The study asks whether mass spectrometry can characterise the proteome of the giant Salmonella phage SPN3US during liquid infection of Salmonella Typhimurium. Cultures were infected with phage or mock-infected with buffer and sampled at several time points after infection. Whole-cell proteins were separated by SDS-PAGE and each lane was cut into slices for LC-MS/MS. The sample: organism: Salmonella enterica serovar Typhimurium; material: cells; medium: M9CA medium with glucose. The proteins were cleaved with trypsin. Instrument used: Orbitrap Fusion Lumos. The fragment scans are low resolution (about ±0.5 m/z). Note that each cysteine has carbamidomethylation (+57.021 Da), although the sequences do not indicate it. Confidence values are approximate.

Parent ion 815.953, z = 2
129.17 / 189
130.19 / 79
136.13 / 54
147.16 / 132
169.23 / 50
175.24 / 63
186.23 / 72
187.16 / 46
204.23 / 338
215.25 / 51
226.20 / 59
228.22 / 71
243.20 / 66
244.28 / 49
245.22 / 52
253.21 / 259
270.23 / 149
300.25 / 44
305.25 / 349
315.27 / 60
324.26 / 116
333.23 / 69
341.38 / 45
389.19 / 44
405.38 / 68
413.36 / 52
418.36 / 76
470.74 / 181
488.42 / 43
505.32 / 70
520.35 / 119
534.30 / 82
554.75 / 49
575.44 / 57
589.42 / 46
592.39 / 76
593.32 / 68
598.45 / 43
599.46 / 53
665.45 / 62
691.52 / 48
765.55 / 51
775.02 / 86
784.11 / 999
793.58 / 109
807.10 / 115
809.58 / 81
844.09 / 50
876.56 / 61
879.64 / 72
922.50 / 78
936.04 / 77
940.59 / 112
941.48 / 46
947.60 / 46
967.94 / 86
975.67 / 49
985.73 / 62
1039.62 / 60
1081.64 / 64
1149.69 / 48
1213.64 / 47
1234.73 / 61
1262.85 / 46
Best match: LRPM[Oxidation]PVVMVSSLTGK
How sure: strong, 90%
Close rivals: LRPMPVVM[Oxidation]VSSLTGK, very weak, 10%
PTMs: oxidation on M4 | Molecular formula: C71H127N19O20S2 | Theoretical neutral mass: 1629.8946 Da | Bonds covered: 9 of 14 | Neutral mass: 1629.891 Da | Residues whose order the peaks leave open: L1-R2, P3-V7
What each peak is for the leading candidate: 129.17 y1-H2O; 147.16 y1; 186.23 y2-H2O; 204.23 y2; 253.21 b2-NH3; 270.23 b2; 305.25 y3; 418.36 y4; 470.74 b8++; 488.42 y5-NH3; 505.32 y5; 520.35 b9++; 575.44 y6-NH3; 592.39 y6; 691.52 y7; 807.10 precursor-H2O++; 809.58 b7; 922.50 b8-H2O; 940.59 b8; 941.48 b8 isotope; 1039.62 b9; 1213.64 b11